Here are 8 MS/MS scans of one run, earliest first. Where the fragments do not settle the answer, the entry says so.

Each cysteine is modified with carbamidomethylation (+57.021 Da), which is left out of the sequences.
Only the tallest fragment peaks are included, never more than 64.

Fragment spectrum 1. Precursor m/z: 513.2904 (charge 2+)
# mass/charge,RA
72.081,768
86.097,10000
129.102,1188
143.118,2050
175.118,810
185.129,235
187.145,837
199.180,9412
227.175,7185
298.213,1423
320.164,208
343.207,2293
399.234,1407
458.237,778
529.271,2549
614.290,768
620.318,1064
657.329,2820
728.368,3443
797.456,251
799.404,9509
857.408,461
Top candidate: LLAAQADAPR, firm, 99%
Theoretical neutral mass: 1024.5665 Da
Share of listed intensity explained: 85%
Bonds covered: 7 of 9
Protein's organism: Pseudomonas putida
Marked peaks:
L/I immonium: 86.097
y1: 175.118
int(LA): 185.129
a2: 199.180
b2: 227.175
b3: 298.213
y6-H2O++: 320.164
y3: 343.207
y4: 458.237
y5: 529.271
y6: 657.329
y7: 728.368
y8: 799.404

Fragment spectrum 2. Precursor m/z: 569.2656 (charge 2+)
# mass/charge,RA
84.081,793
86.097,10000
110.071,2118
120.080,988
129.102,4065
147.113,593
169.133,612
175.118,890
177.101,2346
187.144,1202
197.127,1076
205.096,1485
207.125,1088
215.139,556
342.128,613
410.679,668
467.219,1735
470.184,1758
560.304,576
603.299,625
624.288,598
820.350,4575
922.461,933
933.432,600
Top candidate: GFIGCGHFSR, tentative, 45%; else GFLGCGHFSR, tentative, 45%
The I/L forms fit the peaks equally well.
Marked peaks, taking the likeliest candidate:
L/I immonium: 86.097
H immonium: 110.071
F immonium: 120.080
y1: 175.118
a2: 177.101
b2: 205.096
y7++: 410.679
y8++: 467.219
y5: 603.299
y7: 820.350
y8: 933.432

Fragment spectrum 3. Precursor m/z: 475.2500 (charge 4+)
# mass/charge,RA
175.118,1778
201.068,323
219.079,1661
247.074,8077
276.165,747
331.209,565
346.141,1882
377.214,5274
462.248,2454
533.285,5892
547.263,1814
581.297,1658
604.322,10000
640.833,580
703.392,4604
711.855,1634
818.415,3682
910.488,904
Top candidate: RFQDLLHHGGFNVTTR, good, 90%
Theoretical neutral mass: 1896.9707 Da
Share of listed intensity explained: 26%
Bonds covered: 7 of 15
Protein's organism: Pseudomonas putida
Marked peaks:
y1: 175.118
y2: 276.165
y3: 377.214
b4: 547.263
b10++: 581.297
b12++: 711.855
b7: 910.488
Likely also present: MDVAAMVGR [z=2] - b2 247.074, y3 331.209, b3 346.141, y4 462.248, y5 533.285, y6 604.322, y7 703.392, y8 818.415

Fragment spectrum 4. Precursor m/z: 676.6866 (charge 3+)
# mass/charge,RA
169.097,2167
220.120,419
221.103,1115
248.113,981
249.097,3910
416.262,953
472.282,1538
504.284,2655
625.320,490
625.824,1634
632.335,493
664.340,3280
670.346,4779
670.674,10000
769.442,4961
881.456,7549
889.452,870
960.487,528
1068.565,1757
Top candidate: QVHVEAPQAPAMPSLPEVK, good, 90%
Theoretical neutral mass: 2027.0510 Da
Share of listed intensity explained: 29%
Bonds covered: 5 of 18
Protein's organism: Pseudomonas putida
Marked peaks:
y4: 472.282
y12-NH3++: 625.824
b6: 664.340
y7: 769.442
b8: 889.452
b9: 960.487
y10: 1068.565

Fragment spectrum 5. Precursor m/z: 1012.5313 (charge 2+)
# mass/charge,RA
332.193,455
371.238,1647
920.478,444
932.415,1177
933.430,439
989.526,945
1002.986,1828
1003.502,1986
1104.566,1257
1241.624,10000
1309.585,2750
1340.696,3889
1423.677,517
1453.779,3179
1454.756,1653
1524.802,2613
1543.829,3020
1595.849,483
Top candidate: AQQTAALVHDTLGFAEPVR, good, 90%
Theoretical neutral mass: 2023.0487 Da
Share of listed intensity explained: 64%
Bonds covered: 8 of 18
Protein's organism: Pseudomonas putida
Marked peaks:
y3: 371.238
b9: 920.478
y9: 989.526
y10: 1104.566
y11: 1241.624
y12: 1340.696
y13: 1453.779
b15: 1524.802
y15: 1595.849

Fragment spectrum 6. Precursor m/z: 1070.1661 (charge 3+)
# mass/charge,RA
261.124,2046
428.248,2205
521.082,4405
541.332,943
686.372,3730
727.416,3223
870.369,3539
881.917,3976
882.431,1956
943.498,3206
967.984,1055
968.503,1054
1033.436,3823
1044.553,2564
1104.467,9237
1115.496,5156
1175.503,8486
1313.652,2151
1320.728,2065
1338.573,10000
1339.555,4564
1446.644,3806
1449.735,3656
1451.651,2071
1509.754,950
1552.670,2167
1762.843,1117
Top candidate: LGKELWTDMGEGEPLTLYAAYNEHDEAR, good, 90%
Theoretical neutral mass: 3207.4819 Da
Share of listed intensity explained: 60%
Bonds covered: 11 of 27
Protein's organism: Pseudomonas putida
Marked peaks:
b4: 428.248
b5: 541.332
b6: 727.416
y7: 870.369
y15++: 881.917
b8: 943.498
y8: 1033.436
y9: 1104.467
y10: 1175.503
y11: 1338.573
b13: 1446.644
y12: 1451.651
y15: 1762.843

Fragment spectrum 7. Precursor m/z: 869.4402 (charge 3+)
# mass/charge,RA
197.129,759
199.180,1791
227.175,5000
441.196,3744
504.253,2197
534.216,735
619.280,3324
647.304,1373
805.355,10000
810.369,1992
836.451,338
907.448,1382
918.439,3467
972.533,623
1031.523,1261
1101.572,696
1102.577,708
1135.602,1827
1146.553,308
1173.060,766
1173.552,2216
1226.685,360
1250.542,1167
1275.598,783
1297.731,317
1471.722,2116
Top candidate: ILVPGYSEIYPVEDLIWDNTNR, good, 90%
Theoretical neutral mass: 2605.3064 Da
Share of listed intensity explained: 80%
Bonds covered: 10 of 21
Protein's organism: Pseudomonas putida
Marked peaks:
int(VP): 197.129
a2: 199.180
b2: 227.175
int(PVED): 441.196
y4: 504.253
int(PGYSE): 534.216
y5: 619.280
int(PGYSEI): 647.304
y6: 805.355
y7: 918.439
b9: 972.533
y8: 1031.523
b10: 1135.602
y9: 1146.553
y10: 1275.598
y12: 1471.722

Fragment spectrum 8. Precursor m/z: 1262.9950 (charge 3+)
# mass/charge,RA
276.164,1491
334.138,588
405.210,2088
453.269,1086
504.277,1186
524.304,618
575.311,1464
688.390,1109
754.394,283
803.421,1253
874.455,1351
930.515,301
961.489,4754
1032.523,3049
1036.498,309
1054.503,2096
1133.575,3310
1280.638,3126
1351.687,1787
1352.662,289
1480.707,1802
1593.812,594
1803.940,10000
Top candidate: IIYTFTDEAPALATYSLLPIIEAFTASADIAVETR, good, 90%
Theoretical neutral mass: 3785.9655 Da
Share of listed intensity explained: 97%
Bonds covered: 16 of 34
Protein's organism: Pseudomonas putida
Marked peaks:
y2: 276.164
y3: 405.210
int(PIIE): 453.269
y4: 504.277
int(PIIEA): 524.304
y5: 575.311
y6: 688.390
y7: 803.421
y8: 874.455
y9: 961.489
y10: 1032.523
b9-H2O: 1036.498
b9: 1054.503
y11: 1133.575
y12: 1280.638
y13: 1351.687
y14: 1480.707
y15: 1593.812
y17: 1803.940

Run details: Sampled organism(s): Pseudomonas putida KT2440. The digestion used trypsin. Instrument of acquisition: LTQ Orbitrap XL.